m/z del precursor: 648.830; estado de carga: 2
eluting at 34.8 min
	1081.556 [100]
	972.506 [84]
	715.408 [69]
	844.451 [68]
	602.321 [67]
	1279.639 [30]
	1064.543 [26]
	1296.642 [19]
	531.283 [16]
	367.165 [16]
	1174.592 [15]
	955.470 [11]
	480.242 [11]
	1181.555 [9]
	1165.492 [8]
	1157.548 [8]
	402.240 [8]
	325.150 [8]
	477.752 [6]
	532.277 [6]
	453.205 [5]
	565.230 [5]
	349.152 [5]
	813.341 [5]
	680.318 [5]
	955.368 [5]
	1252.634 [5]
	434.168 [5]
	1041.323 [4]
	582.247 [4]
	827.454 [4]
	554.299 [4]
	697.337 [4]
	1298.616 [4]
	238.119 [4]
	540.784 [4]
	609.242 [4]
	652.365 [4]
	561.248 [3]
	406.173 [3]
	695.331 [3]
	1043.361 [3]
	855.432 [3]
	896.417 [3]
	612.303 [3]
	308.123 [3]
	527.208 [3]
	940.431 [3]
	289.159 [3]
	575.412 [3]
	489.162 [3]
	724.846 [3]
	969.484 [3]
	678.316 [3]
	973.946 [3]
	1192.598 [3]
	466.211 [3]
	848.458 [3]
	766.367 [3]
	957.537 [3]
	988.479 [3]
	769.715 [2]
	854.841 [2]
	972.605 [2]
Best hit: unidentified
Precursor neutral mass: 1295.645 Da

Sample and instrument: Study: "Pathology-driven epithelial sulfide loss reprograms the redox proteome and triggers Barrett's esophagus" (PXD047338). Species of origin: Homo sapiens. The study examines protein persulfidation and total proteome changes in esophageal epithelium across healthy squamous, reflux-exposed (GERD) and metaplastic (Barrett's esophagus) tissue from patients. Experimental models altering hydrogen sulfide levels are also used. Sample conditions: material: esophageal biopsy. The peptides come from proteins digested with trypsin. Recorded on timsTOF Pro 2.